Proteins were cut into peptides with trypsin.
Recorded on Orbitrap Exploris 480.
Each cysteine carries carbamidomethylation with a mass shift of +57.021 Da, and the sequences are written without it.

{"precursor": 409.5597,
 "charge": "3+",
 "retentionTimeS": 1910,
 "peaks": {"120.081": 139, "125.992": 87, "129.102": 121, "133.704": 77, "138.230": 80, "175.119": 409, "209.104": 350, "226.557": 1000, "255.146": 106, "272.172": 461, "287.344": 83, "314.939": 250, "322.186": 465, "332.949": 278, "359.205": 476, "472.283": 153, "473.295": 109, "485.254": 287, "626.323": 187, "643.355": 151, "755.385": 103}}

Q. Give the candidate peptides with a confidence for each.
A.
  AHLYVGNLSPR	0.99

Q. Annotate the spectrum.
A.
175.119: y(1)
272.172: y(2)
359.205: y(3)
472.283: y(4)
643.355: y(6)
209.104: b(2)
322.186: b(3)
485.254: b(4)
755.385: b(7)
255.146: y(2)-NH3
626.323: y(6)-NH3

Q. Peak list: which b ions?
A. b2, b3, b4 and b7.

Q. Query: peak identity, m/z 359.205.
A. At m/z 359.205: y(3), corresponding to the last 3 residues (SPR), charge 1+.

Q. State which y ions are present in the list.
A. y1, y2, y3, y4 and y6.

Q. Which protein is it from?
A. RRM domain-containing protein (DAEQUDRAFT_7206, A0A165UEL4, Daedalea quercina), residues 16 to 26; number of other genes with the same peptide: 1.